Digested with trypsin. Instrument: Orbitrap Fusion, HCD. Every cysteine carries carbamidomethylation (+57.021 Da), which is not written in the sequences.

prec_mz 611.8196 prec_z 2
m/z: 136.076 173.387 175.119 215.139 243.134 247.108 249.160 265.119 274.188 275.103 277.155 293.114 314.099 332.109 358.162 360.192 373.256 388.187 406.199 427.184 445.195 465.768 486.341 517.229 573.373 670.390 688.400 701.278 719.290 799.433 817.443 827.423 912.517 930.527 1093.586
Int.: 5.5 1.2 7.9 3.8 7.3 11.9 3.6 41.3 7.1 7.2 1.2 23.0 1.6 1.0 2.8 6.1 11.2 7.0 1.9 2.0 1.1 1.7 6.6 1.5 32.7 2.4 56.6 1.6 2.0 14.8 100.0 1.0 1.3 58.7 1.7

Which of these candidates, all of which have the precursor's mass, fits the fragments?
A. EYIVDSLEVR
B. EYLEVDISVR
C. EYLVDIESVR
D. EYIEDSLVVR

Chosen: D (EYIEDSLVVR). How many b and y ions match? 8 for A, 9 for B, 8 for C and 12 for D.

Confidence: almost certain, 99%
Matched peaks: 136.076 (Imm-Y); 175.119 (y1); 215.139 (int(IE-CO)); 243.134 (int(IE)); 249.160 (int(YI-CO)); 265.119 (a2); 274.188 (y2); 275.103 (b2-H2O); 277.155 (int(YI)); 293.114 (b2); 314.099 (int(EDS-H2O)); 332.109 (int(EDS)); 358.162 (int(IED)); 373.256 (y3); 388.187 (b3-H2O); 406.199 (b3); 445.195 (int(IEDS)); 465.768 (y8^2+); 486.341 (y4); 517.229 (b4-H2O); 573.373 (y5); 670.390 (y6-H2O); 688.400 (y6); 719.290 (b6-H2O); 799.433 (y7-H2O); 817.443 (y7); 912.517 (y8-H2O); 930.527 (y8); 1093.586 (y9)